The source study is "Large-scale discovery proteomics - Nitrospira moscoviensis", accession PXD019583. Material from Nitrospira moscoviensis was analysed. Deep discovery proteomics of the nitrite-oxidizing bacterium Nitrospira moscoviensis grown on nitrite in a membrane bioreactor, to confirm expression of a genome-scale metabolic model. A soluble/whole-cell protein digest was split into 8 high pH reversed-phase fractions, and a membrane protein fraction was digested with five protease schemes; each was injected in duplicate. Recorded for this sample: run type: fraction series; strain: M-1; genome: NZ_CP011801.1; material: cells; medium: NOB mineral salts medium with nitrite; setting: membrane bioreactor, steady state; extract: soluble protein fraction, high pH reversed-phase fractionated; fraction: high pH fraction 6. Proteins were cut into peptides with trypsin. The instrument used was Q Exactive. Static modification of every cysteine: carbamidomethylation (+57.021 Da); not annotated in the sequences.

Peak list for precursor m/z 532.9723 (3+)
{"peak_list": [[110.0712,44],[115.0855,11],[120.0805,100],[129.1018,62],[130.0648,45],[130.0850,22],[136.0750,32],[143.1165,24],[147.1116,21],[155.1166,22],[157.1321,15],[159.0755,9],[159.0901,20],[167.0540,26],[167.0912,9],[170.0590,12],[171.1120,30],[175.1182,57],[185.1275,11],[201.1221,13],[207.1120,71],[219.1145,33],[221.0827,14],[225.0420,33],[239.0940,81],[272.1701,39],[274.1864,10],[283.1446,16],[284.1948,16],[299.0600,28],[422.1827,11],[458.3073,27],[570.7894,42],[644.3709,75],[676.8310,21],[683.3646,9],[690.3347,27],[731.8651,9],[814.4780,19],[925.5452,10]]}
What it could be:
- VALVTGGNAGIGEAIVR - fairly high
PTMs: none
Chemical formula: C69H121N21O22
Intensity explained: 22%
Cleavages seen: 7 of 16
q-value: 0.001
From protein: 3-oxoacyl-[acyl-carrier-protein] reductase FabG (fabG, A0A0K2G7G5)
Residues: 8-24
Organism: Nitrospira moscoviensis
Neutral mass: 1595.895 Da
Marked peaks: 175.1182 is y1, 274.1864 is y2, 458.3073 is y4, 644.3709 is y6, 814.4780 is y8, 171.1120 is b2, 284.1948 is b3, 143.1165 is a2